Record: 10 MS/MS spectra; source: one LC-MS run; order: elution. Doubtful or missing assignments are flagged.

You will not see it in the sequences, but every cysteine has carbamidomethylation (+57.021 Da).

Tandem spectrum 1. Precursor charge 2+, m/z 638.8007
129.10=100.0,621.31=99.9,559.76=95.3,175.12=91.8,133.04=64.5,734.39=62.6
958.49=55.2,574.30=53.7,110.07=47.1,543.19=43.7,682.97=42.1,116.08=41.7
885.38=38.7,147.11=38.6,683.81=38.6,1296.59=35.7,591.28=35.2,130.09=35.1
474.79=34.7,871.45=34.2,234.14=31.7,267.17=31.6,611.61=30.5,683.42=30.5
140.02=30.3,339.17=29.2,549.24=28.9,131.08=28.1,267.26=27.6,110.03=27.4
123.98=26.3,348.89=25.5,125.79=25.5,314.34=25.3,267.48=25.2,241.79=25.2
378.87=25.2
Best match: SACSHLTGAGTSK
Certainty: 99%
Peaks accounted for:
- immonium H, 110.07
- y1-H2O, 129.10
- y1-NH3, 130.09
- a2, 131.08
- immonium C(cam), 133.04
- y1, 147.11
- y2, 234.14
- b5, 543.19
- y11++, 559.76
- y7, 621.31
- y8, 734.39
- y9, 871.45
- b9, 885.38
- y10, 958.49

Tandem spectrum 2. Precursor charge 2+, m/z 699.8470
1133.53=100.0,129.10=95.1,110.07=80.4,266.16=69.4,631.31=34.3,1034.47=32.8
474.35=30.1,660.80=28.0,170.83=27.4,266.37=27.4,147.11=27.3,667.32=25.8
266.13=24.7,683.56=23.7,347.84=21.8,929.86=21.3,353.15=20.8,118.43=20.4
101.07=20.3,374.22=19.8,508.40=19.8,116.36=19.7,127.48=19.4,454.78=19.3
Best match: HKVEDAAATAEEK
Certainty: 90%
Peaks accounted for:
- immonium H, 110.07
- y1-H2O, 129.10
- y1, 147.11
- b2, 266.16
- y12++, 631.31
- y10, 1034.47
- y11, 1133.53

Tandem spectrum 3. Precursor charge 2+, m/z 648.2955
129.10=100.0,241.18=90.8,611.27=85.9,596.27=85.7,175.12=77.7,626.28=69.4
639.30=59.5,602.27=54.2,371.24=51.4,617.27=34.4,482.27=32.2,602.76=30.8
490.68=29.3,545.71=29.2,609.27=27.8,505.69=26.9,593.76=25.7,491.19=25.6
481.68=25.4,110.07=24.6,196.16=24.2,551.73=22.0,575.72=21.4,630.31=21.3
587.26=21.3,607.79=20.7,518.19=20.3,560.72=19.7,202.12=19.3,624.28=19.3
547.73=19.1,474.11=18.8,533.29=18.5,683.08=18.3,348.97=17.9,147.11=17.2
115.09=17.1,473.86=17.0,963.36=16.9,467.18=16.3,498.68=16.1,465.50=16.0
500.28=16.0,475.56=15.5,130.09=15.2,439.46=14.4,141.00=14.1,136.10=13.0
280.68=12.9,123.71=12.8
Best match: none found

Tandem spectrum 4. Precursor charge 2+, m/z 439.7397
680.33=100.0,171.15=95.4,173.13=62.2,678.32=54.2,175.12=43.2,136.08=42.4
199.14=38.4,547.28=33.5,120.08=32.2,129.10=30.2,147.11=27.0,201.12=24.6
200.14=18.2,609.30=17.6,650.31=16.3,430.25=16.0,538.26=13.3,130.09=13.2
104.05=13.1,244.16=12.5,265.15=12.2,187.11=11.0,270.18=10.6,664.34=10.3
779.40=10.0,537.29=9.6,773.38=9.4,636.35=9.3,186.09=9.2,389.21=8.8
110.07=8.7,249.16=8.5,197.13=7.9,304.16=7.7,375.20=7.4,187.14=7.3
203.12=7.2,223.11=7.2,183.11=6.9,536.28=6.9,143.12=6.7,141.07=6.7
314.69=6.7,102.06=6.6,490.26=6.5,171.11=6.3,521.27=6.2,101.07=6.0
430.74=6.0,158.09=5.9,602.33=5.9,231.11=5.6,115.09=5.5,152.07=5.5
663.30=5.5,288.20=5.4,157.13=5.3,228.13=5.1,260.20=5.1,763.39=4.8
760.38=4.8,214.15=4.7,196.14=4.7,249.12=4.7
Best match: VVAM[+15.9949]SSIR
Certainty: 45%
Peaks accounted for:
- immonium M, 104.05
- y1-NH3, 158.09
- a2, 171.15
- y1, 175.12
- b2, 199.14
- b3, 270.18
- y2, 288.20
- y5, 609.30
- y6-NH3, 663.30
- y6, 680.33
- y7, 779.40

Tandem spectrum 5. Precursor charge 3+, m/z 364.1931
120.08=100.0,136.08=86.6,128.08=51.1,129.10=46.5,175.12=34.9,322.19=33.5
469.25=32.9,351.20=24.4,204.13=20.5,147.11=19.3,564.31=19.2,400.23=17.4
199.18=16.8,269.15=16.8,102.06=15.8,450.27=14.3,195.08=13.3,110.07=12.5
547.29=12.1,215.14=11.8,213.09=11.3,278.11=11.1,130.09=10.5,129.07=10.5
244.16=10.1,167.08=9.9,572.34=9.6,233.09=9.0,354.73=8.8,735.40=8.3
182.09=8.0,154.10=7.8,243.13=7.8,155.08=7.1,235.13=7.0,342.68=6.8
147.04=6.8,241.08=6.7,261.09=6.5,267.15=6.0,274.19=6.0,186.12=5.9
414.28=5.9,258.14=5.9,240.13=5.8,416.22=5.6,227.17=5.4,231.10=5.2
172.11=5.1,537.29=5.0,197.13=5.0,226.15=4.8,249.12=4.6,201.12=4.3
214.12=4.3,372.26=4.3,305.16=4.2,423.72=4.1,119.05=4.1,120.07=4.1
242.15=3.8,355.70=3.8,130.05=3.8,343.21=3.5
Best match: not identified

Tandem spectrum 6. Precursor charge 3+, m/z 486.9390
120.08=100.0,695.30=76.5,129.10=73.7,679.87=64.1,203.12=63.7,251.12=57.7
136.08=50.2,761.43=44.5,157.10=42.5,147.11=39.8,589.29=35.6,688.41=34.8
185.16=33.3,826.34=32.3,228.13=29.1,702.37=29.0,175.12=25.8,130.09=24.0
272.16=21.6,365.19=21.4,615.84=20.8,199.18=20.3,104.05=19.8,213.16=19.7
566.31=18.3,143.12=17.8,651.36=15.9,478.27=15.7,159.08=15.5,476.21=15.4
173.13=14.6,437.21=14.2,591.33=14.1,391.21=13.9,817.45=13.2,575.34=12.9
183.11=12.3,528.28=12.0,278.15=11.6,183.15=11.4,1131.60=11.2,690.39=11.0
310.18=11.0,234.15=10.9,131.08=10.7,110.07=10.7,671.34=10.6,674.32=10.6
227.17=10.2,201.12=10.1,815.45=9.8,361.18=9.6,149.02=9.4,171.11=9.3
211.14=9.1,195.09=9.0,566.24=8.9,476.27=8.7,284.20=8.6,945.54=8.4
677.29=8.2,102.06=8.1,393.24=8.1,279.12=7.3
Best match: GHPVPEGPIVLESK
Certainty: 90%
Peaks accounted for:
- immonium E, 102.06
- immonium H, 110.07
- y1-H2O, 129.10
- y1-NH3, 130.09
- y1, 147.11
- b2, 195.09
- y2, 234.15
- b4, 391.21
- y7++, 393.24
- y4, 476.27
- y5, 575.34
- b7, 674.32
Apparently also in the isolation window: VGAVGEKEPILSMK, charge 3, m/z 486.61; its peaks: b2 157.10, b3 228.13, y2 278.15, y3 365.19, y4 478.27, y7 817.45, y8 945.54, y10 1131.60

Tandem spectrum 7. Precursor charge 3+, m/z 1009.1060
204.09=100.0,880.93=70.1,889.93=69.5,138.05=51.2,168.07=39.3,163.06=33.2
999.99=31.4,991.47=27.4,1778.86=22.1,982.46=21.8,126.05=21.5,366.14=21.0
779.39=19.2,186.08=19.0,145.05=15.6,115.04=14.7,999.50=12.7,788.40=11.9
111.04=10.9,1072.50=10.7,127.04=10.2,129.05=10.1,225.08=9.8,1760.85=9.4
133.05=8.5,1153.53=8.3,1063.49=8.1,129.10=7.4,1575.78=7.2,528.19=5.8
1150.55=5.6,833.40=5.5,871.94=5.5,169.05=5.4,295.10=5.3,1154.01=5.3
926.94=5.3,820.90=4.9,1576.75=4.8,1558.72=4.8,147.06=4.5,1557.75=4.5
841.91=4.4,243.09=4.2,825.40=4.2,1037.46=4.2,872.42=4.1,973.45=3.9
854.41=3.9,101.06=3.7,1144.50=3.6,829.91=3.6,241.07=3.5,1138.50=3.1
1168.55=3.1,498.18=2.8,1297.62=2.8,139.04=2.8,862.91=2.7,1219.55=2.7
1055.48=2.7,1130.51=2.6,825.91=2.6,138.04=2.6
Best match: unknown

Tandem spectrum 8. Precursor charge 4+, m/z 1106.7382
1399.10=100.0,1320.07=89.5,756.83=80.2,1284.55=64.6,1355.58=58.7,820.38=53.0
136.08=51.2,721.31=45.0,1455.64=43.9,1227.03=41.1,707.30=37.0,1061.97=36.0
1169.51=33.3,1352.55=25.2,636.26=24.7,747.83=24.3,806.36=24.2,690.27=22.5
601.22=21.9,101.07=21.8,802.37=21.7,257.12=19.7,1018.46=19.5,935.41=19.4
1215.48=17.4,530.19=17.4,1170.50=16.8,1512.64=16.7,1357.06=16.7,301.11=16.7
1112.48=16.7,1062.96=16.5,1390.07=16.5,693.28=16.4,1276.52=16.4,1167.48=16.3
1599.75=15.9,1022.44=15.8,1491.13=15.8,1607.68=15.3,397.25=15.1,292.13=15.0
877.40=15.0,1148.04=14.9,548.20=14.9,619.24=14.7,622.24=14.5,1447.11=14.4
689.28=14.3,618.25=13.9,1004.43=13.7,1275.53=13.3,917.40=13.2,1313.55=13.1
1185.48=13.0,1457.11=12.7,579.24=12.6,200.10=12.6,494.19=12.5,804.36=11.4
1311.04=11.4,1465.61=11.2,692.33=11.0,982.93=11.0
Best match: unassigned

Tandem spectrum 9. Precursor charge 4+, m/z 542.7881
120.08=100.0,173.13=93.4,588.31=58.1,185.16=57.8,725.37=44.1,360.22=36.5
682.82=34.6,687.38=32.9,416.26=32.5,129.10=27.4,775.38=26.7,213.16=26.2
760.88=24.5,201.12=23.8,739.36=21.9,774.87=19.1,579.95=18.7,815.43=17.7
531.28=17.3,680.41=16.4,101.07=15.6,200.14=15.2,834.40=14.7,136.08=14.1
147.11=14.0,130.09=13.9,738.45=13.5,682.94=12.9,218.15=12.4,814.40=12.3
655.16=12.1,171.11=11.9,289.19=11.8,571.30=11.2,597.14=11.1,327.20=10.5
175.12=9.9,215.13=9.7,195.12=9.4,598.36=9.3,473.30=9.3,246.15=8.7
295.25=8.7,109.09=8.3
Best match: no confident match

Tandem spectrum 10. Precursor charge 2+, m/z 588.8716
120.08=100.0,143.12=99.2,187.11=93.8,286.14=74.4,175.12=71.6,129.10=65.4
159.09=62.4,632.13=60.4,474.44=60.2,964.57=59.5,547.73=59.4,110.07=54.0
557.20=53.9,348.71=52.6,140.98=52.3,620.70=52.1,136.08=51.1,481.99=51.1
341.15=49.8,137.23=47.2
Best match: unknown

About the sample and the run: Sample: Marchantia polymorpha. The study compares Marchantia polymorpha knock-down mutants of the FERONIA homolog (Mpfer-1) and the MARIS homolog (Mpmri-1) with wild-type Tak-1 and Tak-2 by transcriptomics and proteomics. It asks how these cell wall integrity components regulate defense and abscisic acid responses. Sample details: run type: fraction series; material: thallus with rhizoids; pooled conditions: Tak-1, Tak-2, Mpfer-1, Mpmri-1; extract: strong cation exchange fractionation; fraction: SCX fraction 8. enzyme=trypsin. Fragmentation was carried out by HCD, with Q Exactive Plus as the instrument.